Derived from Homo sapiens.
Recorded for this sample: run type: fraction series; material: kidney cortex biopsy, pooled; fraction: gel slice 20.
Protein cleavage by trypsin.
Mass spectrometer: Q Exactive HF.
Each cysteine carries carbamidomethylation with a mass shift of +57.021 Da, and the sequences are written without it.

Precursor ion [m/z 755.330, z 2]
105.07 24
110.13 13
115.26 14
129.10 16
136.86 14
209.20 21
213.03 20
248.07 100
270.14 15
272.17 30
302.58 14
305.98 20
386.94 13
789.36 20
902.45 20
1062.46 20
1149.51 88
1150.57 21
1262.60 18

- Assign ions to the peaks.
  272.17 = y2 +PR, 789.36 = y7, 902.45 = y8 +L, 1149.51 = y10 +SC, 1262.60 = y11 +I, 248.07 = b2 +SC

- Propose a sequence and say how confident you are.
  SCISCLNSNAMPR
ID confidence: 90%

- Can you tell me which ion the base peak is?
  The ion observed at m/z 248.07 is b2. It represents the first 2 residues (SC), charge 1+.